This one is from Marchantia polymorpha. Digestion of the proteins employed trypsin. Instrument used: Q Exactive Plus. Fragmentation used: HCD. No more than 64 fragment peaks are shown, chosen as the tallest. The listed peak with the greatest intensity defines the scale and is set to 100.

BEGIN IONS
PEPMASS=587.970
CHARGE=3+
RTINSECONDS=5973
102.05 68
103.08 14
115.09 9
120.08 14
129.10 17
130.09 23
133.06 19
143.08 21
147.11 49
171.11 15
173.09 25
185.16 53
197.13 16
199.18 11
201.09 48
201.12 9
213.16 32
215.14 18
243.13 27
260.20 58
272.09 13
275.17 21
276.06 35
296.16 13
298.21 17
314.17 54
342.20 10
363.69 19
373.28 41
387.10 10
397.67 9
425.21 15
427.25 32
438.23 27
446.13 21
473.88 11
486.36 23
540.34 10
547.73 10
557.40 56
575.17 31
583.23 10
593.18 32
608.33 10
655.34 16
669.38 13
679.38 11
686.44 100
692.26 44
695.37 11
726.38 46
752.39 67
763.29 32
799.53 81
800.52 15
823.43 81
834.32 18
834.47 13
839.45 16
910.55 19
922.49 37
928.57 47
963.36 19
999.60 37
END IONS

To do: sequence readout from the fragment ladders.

The precursor at m/z 587.970, charge 3+, has a neutral mass of 1760.888 Da.

Here is the y series, read from the C-terminus and starting from water plus a proton (19.018):
y1 147.11: +128.09 = K
y2 260.20: +113.09 = L/I
y3 373.28: +113.08 = L/I
y4 486.36: +113.08 = L/I
y5 557.40: +71.04 = A
y6 686.44: +129.04 = E
y7 799.53: +113.09 = L/I
y8 928.57: +129.04 = E
y9 999.60: +71.03 = A
Subtract the last y ion from the whole peptide (MH+): 762.30 = a gap of unknown composition

Start at 1.007 (a proton) and follow the b series from the N-terminus:
b2 276.06: +275.05 = possibly C(+57.02) + D
b? 593.18: +317.12 = possibly M + W
b? 692.26: +99.08 = V
b? 763.29: +71.03 = A
b? 834.32: +71.03 = A
b? 963.36: +129.04 = E

These steps get as far as [gap 275.05][gap 317.12]VAAELEALLLK, leaving the gaps open. I and L are not distinguished.

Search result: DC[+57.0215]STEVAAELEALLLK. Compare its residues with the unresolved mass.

The gap of 275.05 is DC[+57.0215], calculated 275.058.
The gap of 317.12 is STE, calculated 317.122.
Whole peptide: calculated 1760.887 Da, measured 1760.888.

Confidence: secure
Assigned peaks: Imm-E 102.05, int(AA-CO) 115.09, y1-H2O 129.10, y1-NH3 130.09, int(AA) 143.08, y1 147.11, int(VA) 171.11, int(AE-CO) 173.09, int(AE) 201.09, int(EL-CO) 215.14, int(EL) 243.13, y2 260.20, b2 276.06, int(AEL-H2O) 296.16, int(ALL) 298.21, int(AEL) 314.17, y3 373.28, int(LEAL) 427.25, b4-H2O 446.13, y4 486.36, y5 557.40, b5-H2O 575.17, b5 593.18, y6 686.44, b6 692.26, b7 763.29, y7 799.53, b8 834.32, y8-H2O 910.55, y8 928.57, b9 963.36, y9 999.60
Likely also present: VIEAGANALVAGSAVYGAK, charge 3, m/z 587.66; its peaks: b2 213.16, y3 275.17, b3 342.20, y4 438.23, y6 608.33, b7 655.34, y7 695.37, y8 752.39, y9 823.43, b9 839.45, y10 922.49